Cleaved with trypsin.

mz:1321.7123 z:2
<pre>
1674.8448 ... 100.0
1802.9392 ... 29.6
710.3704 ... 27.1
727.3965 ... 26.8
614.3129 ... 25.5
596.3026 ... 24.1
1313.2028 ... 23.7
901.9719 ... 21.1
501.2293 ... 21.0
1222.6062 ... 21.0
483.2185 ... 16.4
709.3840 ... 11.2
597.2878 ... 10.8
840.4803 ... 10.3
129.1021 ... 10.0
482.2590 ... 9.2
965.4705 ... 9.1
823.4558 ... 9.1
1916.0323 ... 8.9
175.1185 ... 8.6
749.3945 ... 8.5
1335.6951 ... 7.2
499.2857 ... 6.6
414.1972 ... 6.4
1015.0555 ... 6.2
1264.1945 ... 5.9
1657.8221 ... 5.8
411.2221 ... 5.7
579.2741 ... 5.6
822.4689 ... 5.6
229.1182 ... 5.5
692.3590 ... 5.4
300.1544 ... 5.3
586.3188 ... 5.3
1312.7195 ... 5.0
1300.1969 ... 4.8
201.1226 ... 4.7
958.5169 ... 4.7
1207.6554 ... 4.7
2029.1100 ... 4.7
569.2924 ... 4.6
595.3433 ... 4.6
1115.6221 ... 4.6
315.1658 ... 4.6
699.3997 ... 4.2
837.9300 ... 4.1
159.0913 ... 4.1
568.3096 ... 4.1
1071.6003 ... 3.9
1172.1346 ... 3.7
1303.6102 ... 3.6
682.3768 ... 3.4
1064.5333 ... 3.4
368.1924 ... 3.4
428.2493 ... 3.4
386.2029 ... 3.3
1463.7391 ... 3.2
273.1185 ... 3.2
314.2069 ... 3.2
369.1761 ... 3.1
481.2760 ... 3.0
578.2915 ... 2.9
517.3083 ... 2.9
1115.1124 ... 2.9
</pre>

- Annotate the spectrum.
  y15 1674.8448; y16 1802.9392; b7-NH3 710.3704; b7 727.3965; b6 614.3129; b6-H2O 596.3026; p-NH3²⁺ 1313.2028; y16²⁺ 901.9719; b5 501.2293; y11 1222.6062; b5-H2O 483.2185; b7-H2O 709.3840; b6-NH3 597.2878; b8 840.4803; y8 965.4705; b8-NH3 823.4558; y17 1916.0323; y1 175.1185; y6 749.3945; y12 1335.6951; b4 414.1972; y18²⁺ 1015.0555; y23²⁺ 1264.1945; y15-NH3 1657.8221; b8-H2O 822.4689; b2 229.1182; b3 300.1544; a6 586.3188; a2 201.1226; y17²⁺ 958.5169; y22²⁺ 1207.6554; y18 2029.1100; y20²⁺ 13C 1115.6221; internal NSI 315.1658; a7 699.3997; y15²⁺ 837.9300; y19²⁺ 1071.6003; y21²⁺ 1172.1346; y9 1064.5333; internal NSIL 428.2493; a4 386.2029; y13 1463.7391; internal ANS 273.1185; internal SIL 314.2069; y4 517.3083; y20²⁺ 1115.1124

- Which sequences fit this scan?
  - DIANSILIKPNQIGTVSETMQTIR, 0.99

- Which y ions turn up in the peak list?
  y1, y4, y6, y8, y9, y11, y12, y13, y15, y16, y17, y18, y19, y20, y21, y22 and y23.

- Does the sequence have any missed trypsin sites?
  None.

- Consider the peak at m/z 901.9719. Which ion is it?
  The peak at m/z 901.9719 belongs to y16²⁺, i.e. the last 16 residues (KPNQIGTVSETMQTIR), charge 2+.